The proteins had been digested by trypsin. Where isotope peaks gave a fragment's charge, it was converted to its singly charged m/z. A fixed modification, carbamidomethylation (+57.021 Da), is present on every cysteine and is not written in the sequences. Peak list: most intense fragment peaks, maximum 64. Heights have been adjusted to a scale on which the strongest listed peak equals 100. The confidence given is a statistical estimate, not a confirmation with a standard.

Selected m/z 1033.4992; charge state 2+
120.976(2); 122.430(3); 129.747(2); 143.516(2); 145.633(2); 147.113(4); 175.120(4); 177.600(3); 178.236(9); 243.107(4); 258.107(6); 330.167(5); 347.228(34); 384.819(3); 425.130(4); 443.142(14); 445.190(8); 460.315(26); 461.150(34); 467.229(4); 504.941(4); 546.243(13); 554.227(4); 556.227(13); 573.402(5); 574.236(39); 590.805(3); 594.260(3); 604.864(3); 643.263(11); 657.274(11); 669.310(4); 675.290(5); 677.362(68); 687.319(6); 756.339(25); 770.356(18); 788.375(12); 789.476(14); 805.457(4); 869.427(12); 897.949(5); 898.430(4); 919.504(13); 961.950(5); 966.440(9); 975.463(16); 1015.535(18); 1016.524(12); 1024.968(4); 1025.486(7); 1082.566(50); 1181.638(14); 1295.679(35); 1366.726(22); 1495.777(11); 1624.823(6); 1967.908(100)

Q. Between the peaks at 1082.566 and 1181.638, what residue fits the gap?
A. The observed gap, 99.072, agrees with the residue mass of valine (V), 99.068.

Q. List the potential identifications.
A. EAAGNQEANVYNKPIYER
Estimated confidence: almost certain, 99%
Close rivals: none

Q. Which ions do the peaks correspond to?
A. 677.36 is y5 | 1082.57 is y8 | 1295.68 is y10 | 1366.73 is y11 | 1181.64 is y9 | 919.50 is y7 | 869.43 is y14²⁺ | 1495.78 is y12 | 966.44 is b10-H2O | 897.95 is y15²⁺ | 805.46 is y6 | 467.23 is y3 | 175.12 is y1 | 554.23 is b6-NH3

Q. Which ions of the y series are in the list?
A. y1, y3, y5, y6, y7, y8, y9, y10, y11, y12, y14 and y15.